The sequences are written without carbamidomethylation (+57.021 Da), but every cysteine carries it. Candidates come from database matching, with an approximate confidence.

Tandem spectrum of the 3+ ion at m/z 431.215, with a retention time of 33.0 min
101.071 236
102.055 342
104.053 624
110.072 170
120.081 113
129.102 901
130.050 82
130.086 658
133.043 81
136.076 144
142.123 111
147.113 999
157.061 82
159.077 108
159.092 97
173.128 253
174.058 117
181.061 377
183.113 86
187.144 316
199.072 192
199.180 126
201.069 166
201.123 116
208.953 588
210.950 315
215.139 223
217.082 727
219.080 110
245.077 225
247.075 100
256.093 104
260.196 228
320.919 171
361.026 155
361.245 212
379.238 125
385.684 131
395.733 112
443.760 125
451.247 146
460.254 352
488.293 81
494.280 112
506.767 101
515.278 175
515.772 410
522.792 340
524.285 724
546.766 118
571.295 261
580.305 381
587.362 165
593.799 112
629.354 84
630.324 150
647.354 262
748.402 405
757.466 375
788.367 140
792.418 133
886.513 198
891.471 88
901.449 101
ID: DEQERCITIK (firm)
Modifications: only the fixed ones
Theoretical neutral mass: 1290.6238 Da
Backbone bonds with an ion: 6 of 9
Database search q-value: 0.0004
Observed mass: 1290.623 Da
Order not shown by the fragments: D1-E2, R5-I7
Fragment assignments:
147.11 y1
129.10 y1-H2O
217.08 a2
524.29 y8++
130.09 y1-NH3
515.77 y8-NH3++
460.25 y7++
102.06 imm(E)
101.07 imm(Q)
260.20 y2
245.08 b2
361.25 y3
515.28 y8-H2O++
451.25 y7-H2O++
395.73 y6++
133.04 imm(C(cam))

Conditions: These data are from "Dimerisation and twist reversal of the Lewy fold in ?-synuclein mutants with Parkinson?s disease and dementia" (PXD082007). Organism: Homo sapiens. Sample conditions: material: brain; extract: sarkosyl-insoluble fraction; method: label-free LC-MS/MS, Q Exactive Plus. Protein cleavage by trypsin. The data were collected using HCD fragmentation.